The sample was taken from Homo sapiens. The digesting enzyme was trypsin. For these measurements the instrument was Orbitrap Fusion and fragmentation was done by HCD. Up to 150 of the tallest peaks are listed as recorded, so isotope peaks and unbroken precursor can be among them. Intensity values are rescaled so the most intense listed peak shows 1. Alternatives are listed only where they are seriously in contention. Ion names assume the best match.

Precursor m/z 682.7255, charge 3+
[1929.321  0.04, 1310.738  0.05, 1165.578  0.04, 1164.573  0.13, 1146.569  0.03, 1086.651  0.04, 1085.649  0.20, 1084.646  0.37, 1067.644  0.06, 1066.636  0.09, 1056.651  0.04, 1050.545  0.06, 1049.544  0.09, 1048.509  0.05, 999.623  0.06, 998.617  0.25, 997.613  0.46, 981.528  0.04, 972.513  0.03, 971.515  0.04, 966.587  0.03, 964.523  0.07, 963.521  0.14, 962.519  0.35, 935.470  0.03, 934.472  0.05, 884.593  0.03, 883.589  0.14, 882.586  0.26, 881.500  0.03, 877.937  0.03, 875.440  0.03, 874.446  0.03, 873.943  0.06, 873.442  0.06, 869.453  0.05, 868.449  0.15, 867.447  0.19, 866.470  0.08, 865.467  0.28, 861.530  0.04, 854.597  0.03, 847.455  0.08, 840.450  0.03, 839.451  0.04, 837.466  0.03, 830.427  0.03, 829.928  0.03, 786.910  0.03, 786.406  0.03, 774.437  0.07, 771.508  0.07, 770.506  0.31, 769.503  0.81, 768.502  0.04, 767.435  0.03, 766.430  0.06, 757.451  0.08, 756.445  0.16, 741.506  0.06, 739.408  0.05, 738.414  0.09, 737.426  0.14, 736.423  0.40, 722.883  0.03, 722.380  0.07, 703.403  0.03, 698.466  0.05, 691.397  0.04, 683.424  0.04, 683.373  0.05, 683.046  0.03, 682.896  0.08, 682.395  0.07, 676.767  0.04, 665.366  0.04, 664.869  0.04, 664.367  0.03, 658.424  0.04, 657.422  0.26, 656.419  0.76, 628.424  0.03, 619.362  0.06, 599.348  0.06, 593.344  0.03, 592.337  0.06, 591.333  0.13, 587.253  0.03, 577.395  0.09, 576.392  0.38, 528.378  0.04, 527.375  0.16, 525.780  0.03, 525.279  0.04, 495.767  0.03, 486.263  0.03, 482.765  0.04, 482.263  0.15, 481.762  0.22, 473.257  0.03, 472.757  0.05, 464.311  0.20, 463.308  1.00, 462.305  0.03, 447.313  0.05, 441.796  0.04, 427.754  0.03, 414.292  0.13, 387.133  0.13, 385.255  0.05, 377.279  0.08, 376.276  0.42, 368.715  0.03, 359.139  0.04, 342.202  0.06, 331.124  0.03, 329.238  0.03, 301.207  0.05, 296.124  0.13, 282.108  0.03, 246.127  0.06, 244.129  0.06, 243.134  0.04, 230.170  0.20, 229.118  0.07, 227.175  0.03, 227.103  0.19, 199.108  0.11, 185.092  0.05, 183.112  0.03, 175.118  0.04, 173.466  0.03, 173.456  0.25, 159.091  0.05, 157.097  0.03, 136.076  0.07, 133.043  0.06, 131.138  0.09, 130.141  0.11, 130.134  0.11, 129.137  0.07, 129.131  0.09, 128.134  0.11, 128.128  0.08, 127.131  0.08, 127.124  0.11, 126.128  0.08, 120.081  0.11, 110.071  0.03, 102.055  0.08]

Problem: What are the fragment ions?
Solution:
376.276 y1 +K(tmt)
463.308 y2 +S
576.392 y3 +L
736.423 y4 +C(cam)
368.715 y4^2+
865.467 y5 +E
962.519 y6 +P
481.762 y6^2+
1049.544 y7 +S
525.279 y7^2+
1164.573 y8 +D
301.207 b1 +(tmt)-A
414.292 b2 +L
527.375 b3 +L
656.419 b4 +E
769.503 b5 +L
882.586 b6 +I
997.613 b7 +D
1084.646 b8 +S
1310.738 b10 +PE
847.455 y5-H2O
472.757 y6-H2O^2+
1146.569 y8-H2O
1066.636 b8-H2O
628.424 a4
741.506 a5
1056.651 a8
157.097 internal-SP-CO
185.092 internal-SP
199.108 internal-PE-CO
227.103 internal-PE
227.175 internal-LL
229.118 internal-ID
243.134 internal-LE
342.202 internal-LID
387.133 internal-PEC(cam)
587.253 internal-PEC(cam)LS
102.055 immonium E
133.043 immonium C(cam)
230.170 intact tag
126.128 reporter
127.124 reporter
127.131 reporter
128.128 reporter
128.134 reporter
129.131 reporter
129.137 reporter
130.134 reporter
130.141 reporter
131.138 reporter
377.279 y1 iso1
464.311 y2 iso1
473.257 y6-H2O^2+ iso1
482.263 y6^2+ iso1
482.765 y6^2+ iso2
525.780 y7^2+ iso1
528.378 b3 iso1
577.395 y3 iso1
657.422 b4 iso1
658.424 b4 iso2
737.426 y4 iso1
770.506 b5 iso1
771.508 b5 iso2
866.470 y5 iso1
883.589 b6 iso1
884.593 b6 iso2
963.521 y6 iso1
964.523 y6 iso2
998.617 b7 iso1
999.623 b7 iso2
1050.545 y7 iso1
1067.644 b8-H2O iso1
1085.649 b8 iso1
1086.651 b8 iso2
1165.578 y8 iso1

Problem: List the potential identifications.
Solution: (tmt)-ALLELIDSPEC(cam)LSK(tmt) 99%

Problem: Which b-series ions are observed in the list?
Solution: b1, b2, b3, b4, b5, b6, b7, b8 and b10.

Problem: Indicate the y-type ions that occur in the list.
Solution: y1, y2, y3, y4, y5, y6, y7 and y8.